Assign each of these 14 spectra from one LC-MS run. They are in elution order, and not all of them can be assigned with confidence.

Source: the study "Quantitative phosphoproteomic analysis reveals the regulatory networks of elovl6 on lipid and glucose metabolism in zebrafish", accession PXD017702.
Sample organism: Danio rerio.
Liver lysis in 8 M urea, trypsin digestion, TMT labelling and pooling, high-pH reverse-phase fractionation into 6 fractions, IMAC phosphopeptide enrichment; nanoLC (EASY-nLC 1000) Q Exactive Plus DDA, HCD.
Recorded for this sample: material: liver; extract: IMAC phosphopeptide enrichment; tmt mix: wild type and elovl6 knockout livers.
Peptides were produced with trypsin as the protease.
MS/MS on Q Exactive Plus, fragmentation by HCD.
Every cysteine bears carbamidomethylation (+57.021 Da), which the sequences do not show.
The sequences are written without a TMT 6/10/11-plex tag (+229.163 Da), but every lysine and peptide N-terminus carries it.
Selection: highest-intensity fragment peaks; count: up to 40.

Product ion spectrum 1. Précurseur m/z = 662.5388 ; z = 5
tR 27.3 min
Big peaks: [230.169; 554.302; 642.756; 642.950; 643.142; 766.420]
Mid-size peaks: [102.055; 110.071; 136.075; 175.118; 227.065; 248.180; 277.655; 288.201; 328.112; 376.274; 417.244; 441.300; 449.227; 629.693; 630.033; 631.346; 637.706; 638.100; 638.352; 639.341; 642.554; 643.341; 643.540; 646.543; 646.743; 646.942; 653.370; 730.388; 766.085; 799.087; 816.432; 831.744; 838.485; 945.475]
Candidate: VAGGLRNSKHECTLS(+79.97)SQEYVHELR (confidence 0.25) or VAGGLRNS(+79.97)KHECTLSSQEYVHELR (confidence 0.25) or VAGGLRNSKHECTLSS(+79.97)QEYVHELR (confidence 0.25) or VAGGLRNSKHECT(+79.97)LSSQEYVHELR (confidence 0.10)
Observed mass: 3307.658 Da
Fragment annotation, assuming the first: Imm-E at 102.055, Imm-H at 110.071, Imm-Y at 136.075, y1 at 175.118, tag ion at 230.169, y4^2+ at 277.655, y2 at 288.201, y3 at 417.244, y4 at 554.302, y5 at 653.370, y6 at 816.432, b18^3+ at 831.744, y7 at 945.475

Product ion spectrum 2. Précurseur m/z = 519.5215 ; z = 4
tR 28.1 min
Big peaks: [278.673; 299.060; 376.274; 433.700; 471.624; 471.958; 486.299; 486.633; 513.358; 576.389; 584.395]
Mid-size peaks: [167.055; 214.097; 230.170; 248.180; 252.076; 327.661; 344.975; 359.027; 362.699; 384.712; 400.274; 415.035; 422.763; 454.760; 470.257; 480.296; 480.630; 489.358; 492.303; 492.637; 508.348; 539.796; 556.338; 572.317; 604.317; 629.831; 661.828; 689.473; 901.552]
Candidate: GILAADES(+79.97)TGTM(+15.99)AKR (confidence 0.55) or GILAADEST(+79.97)GTM(+15.99)AKR (confidence 0.25) or GILAADESTGT(+79.97)M(+15.99)AKR (confidence 0.05)
Observed mass: 2074.057 Da
Fragment annotation, assuming the first: tag ion at 230.170, b2 at 400.274, y6-CH4SO^2+ at 422.763, y6^2+ at 454.760, b3 at 513.358, y8-H3PO4^2+ at 539.796, b4 at 584.395, y9-H3PO4^2+ at 604.317, y10-H3PO4^2+ at 661.828

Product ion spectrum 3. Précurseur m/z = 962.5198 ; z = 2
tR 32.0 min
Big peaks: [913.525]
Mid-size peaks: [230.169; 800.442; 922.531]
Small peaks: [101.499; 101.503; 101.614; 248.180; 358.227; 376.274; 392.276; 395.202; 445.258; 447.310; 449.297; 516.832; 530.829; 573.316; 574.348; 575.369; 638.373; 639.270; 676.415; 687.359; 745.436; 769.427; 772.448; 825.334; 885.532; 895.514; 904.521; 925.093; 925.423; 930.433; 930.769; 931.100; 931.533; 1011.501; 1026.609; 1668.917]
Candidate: GASQNIIPAS(+79.97)TGAAK (confidence 0.98)
Mass error: +0.9 ppm
Bonds covered: 10 of 14
Observed mass: 1923.025 Da
Fragment annotation: tag ion at 230.169, b2 at 358.227, y1 at 376.274, b3 at 445.258, y2 at 447.310, b4 at 573.316, y4 at 575.369, y5 at 676.415, b5 at 687.359, y6-H3PO4 at 745.436, a6 at 772.448, b6 at 800.442, a7 at 885.532, b7-H2O at 895.514, b7 at 913.525, y8 at 1011.501, y9-H3PO4 at 1026.609

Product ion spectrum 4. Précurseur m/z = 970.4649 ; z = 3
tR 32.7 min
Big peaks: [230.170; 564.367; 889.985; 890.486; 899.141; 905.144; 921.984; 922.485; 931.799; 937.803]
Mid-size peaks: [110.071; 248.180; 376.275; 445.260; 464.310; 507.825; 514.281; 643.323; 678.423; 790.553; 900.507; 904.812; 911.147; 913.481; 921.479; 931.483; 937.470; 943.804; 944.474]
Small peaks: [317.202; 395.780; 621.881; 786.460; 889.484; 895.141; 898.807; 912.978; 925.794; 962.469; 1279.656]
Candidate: SQS(+79.97)ESS(+79.97)DEVSELDLSHGKK (confidence 0.45) or SQS(+79.97)ES(+79.97)SDEVSELDLSHGKK (confidence 0.45) or SQSES(+79.97)S(+79.97)DEVSELDLSHGKK (confidence 0.05)
Observed mass: 2908.373 Da
Fragment annotation, assuming the first: Imm-H at 110.071, tag ion at 230.170, b1 at 317.202, y1 at 376.275, y3^2+ at 395.780, b2 at 445.260, y4^2+ at 464.310, y5^2+ at 507.825, b3-H3PO4 at 514.281, y6^2+ at 564.367, y7^2+ at 621.881, b4-H3PO4 at 643.323, y8^2+ at 678.423, y10^2+ at 786.460, y3 at 790.553, y12^2+ at 900.507, precursor-H3PO4^3+ at 937.803

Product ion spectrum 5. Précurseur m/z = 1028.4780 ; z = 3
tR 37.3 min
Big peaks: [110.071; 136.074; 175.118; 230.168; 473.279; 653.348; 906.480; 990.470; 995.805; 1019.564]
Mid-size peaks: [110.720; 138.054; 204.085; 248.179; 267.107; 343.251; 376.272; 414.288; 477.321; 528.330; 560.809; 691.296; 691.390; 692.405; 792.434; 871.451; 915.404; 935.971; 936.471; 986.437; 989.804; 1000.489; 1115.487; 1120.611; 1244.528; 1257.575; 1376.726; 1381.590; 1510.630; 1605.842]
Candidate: LANYTNITQGAVEHEEAES(+79.97)EDGIQR (confidence 0.99)
Mass error: +1.2 ppm
Bonds covered: 14 of 24
Observed mass: 3082.412 Da
Fragment annotation: Imm-H at 110.071, Imm-Y at 136.074, y1 at 175.118, tag ion at 230.168, internal-EH at 267.107, b1 at 343.251, b2 at 414.288, y4 at 473.279, b3 at 528.330, y12-H3PO4^2+ at 691.296, b4 at 691.390, b5 at 792.434, b14^2+ at 871.451, b6 at 906.480, y8-H3PO4 at 915.404, b15^2+ at 935.971, b15^2+ iso1 at 936.471, y9-H3PO4 at 986.437, precursor-H3PO4^3+ at 995.805, b16^2+ at 1000.489, b7 at 1019.564, y10-H3PO4 at 1115.487, b8 at 1120.611, y11-H3PO4 at 1244.528, b11 at 1376.726, y12-H3PO4 at 1381.590, y13-H3PO4 at 1510.630

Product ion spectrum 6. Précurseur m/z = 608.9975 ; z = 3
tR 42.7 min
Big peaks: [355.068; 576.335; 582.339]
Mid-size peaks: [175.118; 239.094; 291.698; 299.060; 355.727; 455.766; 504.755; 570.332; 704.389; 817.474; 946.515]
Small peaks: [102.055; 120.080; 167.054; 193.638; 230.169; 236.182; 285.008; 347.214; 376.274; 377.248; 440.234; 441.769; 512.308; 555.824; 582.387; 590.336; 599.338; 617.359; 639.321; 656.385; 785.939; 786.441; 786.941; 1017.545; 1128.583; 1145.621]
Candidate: RIT(+79.97)QAEISSLLER (confidence 0.99)
Mass error: -0.1 ppm
Bonds covered: 7 of 12
Observed mass: 1823.971 Da
Fragment annotation: Imm-E at 102.055, y1 at 175.118, b1^2+ at 193.638, tag ion at 230.169, b3-H3PO4^2+ at 291.698, b4-H3PO4^2+ at 355.727, b5^2+ at 440.234, b6-H3PO4^2+ at 455.766, b6^2+ at 504.755, b7-H3PO4^2+ at 512.308, b8-H3PO4^2+ at 555.824, precursor-H3PO4^3+ at 576.335, b3-H3PO4 at 582.387, b9-H3PO4^2+ at 599.338, y5 at 617.359, b9-H2O^2+ at 639.321, y6 at 704.389, y7 at 817.474, y8 at 946.515, y9 at 1017.545, y10-NH3 at 1128.583

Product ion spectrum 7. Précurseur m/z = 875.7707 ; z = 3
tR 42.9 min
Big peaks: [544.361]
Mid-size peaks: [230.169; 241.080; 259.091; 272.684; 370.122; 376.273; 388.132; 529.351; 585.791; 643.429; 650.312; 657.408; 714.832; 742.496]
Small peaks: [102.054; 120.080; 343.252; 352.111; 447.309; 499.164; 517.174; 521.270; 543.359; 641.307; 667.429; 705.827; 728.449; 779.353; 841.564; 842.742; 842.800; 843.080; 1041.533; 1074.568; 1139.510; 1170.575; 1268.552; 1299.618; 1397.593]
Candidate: LSVQAS(+79.97)DEEEEEEVVVPAK (confidence 0.99)
Mass error: +1.0 ppm
Bonds covered: 13 of 18
Observed mass: 2624.290 Da
Fragment annotation: Imm-E at 102.054, tag ion at 230.169, internal-EE-H2O at 241.080, internal-EE at 259.091, y3^2+ at 272.684, b1 at 343.252, internal-EEE-H2O at 370.122, y1 at 376.273, internal-EEE at 388.132, y2 at 447.309, internal-EEEE at 517.174, b3 at 529.351, y3 at 544.361, y4 at 643.429, b4 at 657.408, b5 at 728.449, y5 at 742.496, y6 at 841.564, b8-H3PO4 at 1041.533, b8 at 1139.510, b9-H3PO4 at 1170.575, b9 at 1268.552, b10-H3PO4 at 1299.618, b10 at 1397.593

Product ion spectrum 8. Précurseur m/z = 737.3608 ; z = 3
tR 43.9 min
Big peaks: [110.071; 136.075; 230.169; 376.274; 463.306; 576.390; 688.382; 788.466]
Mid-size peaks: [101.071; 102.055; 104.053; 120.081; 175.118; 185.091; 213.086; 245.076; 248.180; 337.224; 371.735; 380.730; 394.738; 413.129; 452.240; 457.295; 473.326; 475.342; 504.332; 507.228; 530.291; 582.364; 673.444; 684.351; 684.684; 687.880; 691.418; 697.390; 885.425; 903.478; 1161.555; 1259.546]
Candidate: LNYS(+79.97)VDEEYPDLSK (confidence 0.99)
Mass error: +0.4 ppm
Bonds covered: 6 of 13
Observed mass: 2209.061 Da
Fragment annotation: Imm-E at 102.055, Imm-Y at 136.075, internal-PD-CO at 185.091, internal-PD at 213.086, tag ion at 230.169, internal-DE at 245.076, y1 at 376.274, y5^2+ at 394.738, b2 at 457.295, y2 at 463.306, y3 at 576.390, y4 at 691.418, y5 at 788.466, y13-H3PO4^2+ at 885.425, b6-H3PO4 at 903.478, b8-H3PO4 at 1161.555

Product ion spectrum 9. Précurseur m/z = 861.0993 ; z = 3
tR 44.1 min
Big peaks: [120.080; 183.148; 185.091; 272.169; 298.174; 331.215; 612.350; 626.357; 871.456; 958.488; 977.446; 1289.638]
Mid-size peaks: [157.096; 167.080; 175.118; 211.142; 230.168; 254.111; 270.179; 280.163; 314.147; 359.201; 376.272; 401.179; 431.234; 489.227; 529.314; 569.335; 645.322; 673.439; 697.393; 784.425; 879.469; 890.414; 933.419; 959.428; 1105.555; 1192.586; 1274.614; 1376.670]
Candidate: TPTT(+79.97)PTSPLSPSFSSSAGPLSPR (confidence 0.95)
Mass error: +3.3 ppm
Bonds covered: 15 of 22
Observed mass: 2580.276 Da
Fragment annotation: Imm-F at 120.080, internal-SP-CO at 157.096, internal-SP-H2O at 167.080, y1 at 175.118, internal-PL-CO at 183.148, internal-SP at 185.091, internal-PL at 211.142, tag ion at 230.168, y2 at 272.169, internal-SPL-H2O at 280.163, internal-SPL at 298.174, b1 at 331.215, y3 at 359.201, b3 at 529.314, y5 at 569.335, b4-H3PO4 at 612.350, y6 at 626.357, y13^2+ at 645.322, y7 at 697.393, y8 at 784.425, y9 at 871.456, b6-H2O at 890.414, y10 at 958.488, b7-H2O at 977.446, y11 at 1105.555, y12 at 1192.586, b10-H2O at 1274.614, y13 at 1289.638, y14 at 1376.670

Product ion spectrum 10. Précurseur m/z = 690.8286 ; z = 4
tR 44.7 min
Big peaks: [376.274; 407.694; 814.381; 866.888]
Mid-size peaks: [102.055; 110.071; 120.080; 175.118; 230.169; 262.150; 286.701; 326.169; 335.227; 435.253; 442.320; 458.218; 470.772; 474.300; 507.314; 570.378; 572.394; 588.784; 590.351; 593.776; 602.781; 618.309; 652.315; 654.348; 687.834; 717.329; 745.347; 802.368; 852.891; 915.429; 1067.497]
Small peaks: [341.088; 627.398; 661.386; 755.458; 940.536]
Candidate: LCDFGSASHVADNEITPY(+79.97)LVSR (confidence 0.99)
Mass error: +0.9 ppm
Bonds covered: 14 of 21
Observed mass: 2759.285 Da
Fragment annotation: Imm-E at 102.055, Imm-H at 110.071, Imm-F at 120.080, y1 at 175.118, tag ion at 230.169, y2 at 262.150, internal-PY(+79.97) at 341.088, y6^2+ at 407.694, y7^2+ at 458.218, y4 at 474.300, b9-H2O^2+ at 593.776, b9^2+ at 602.781, b3 at 618.309, b10^2+ at 652.315, b11^2+ at 687.834, y5 at 717.329, b12^2+ at 745.347, b13^2+ at 802.368, y6 at 814.381, b14^2+ at 866.888, y7 at 915.429, b8 at 1067.497

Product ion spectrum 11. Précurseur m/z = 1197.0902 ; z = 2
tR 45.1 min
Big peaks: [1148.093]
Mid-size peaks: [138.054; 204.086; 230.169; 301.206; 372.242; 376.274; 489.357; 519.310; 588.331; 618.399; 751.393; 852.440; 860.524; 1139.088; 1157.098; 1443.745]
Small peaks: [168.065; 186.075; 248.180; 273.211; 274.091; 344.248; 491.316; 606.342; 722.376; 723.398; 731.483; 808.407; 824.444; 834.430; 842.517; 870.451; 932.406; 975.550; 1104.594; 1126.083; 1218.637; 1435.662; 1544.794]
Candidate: AAFS(+79.97)YTPQNEDELELK (confidence 0.85) or AAFSYT(+79.97)PQNEDELELK (confidence 0.10)
Mass error: +2.2 ppm
Bonds covered: 13 of 15
Observed mass: 2392.166 Da
Fragment annotation, assuming the first: tag ion at 230.169, a1 at 273.211, b1 at 301.206, a2 at 344.248, b2 at 372.242, y1 at 376.274, y2 at 489.357, a3 at 491.316, b3 at 519.310, b4-H3PO4 at 588.331, y3 at 618.399, y10^2+ at 722.376, y4 at 731.483, b5-H3PO4 at 751.393, y5-H2O at 842.517, b6-H3PO4 at 852.440, y5 at 860.524, b6-H2O at 932.406, y6 at 975.550, y7 at 1104.594, precursor-H3PO4^2+ at 1148.093, y8 at 1218.637, b11-H3PO4 at 1435.662, y10 at 1443.745, y11 at 1544.794

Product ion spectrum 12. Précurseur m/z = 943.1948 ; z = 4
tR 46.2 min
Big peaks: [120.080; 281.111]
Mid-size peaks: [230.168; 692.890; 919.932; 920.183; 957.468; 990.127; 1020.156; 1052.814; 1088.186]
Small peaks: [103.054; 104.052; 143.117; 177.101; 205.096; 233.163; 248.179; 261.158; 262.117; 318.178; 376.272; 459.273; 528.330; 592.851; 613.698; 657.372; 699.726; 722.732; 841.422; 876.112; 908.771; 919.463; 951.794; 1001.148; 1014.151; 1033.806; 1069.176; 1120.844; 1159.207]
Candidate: SAAPAAKEEAPKEESEES(+79.97)DEDM(+15.99)GFGLFD (confidence 0.45) or SAAPAAKEEAPKEES(+79.97)EESDEDM(+15.99)GFGLFD (confidence 0.40)
Observed mass: 3768.750 Da
Fragment annotation, assuming the first: Imm-M at 104.052, Imm-F at 120.080, internal-GF-CO at 177.101, internal-GF at 205.096, tag ion at 230.168, internal-LF-CO at 233.163, internal-LF at 261.158, internal-GFG at 262.117, y2 at 281.111, internal-FGL at 318.178, b3 at 459.273, b7^2+ at 528.330, b8^2+ at 592.851, b12^3+ at 613.698, b9^2+ at 657.372, b10^2+ at 692.890, b14^3+ at 699.726, b19^3+ at 908.771, b20^3+ at 951.794, b21^3+ at 990.127

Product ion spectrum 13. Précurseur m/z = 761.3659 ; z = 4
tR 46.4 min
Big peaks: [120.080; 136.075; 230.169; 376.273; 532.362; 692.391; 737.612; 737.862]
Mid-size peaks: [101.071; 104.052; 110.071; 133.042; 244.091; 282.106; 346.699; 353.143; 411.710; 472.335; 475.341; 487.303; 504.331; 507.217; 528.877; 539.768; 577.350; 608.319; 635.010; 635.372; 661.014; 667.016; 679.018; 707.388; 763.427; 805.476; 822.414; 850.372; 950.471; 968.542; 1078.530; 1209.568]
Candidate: TYNVDQQMPDS(+79.97)AATATAYLCGVK (confidence 0.55) or TYNVDQQMPDSAAT(+79.97)ATAYLCGVK (confidence 0.20) or TYNVDQQMPDSAATAT(+79.97)AYLCGVK (confidence 0.20)
Observed mass: 3041.434 Da
Fragment annotation, assuming the first: Imm-Q at 101.071, Imm-M at 104.052, Imm-C(cam) at 133.042, Imm-Y at 136.075, tag ion at 230.169, internal-DQ at 244.091, y4^2+ at 346.699, y1 at 376.273, y2 at 475.341, y3 at 532.362, b3 at 608.319, y4 at 692.391, b4 at 707.388, y5 at 805.476, b5 at 822.414, b6 at 950.471, y6 at 968.542, b7 at 1078.530, b8 at 1209.568

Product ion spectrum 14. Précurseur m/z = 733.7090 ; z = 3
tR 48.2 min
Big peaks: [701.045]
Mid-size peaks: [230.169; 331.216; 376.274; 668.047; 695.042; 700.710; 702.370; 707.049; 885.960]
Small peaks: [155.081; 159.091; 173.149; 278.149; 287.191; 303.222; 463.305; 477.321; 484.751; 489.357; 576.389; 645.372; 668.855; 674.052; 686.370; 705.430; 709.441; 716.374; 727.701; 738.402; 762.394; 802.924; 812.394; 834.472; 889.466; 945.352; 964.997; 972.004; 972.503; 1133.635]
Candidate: TPS(+79.97)EADRWLEEVTK (confidence 0.99)
Mass error: +1.2 ppm
Bonds covered: 10 of 13
Observed mass: 2198.105 Da
Fragment annotation: Imm-W at 159.091, tag ion at 230.169, a1 at 303.222, b1 at 331.216, y1 at 376.274, y2 at 477.321, b7-H3PO4^2+ at 484.751, y3 at 576.389, y8^2+ at 645.372, precursor-H3PO4^3+ at 701.045, y4 at 705.430, precursor-H2O^3+ at 727.701, y10^2+ at 738.402, y11^2+ at 802.924, b6-H3PO4 at 812.394, y5 at 834.472, y13-H3PO4^2+ at 885.960, y7 at 1133.635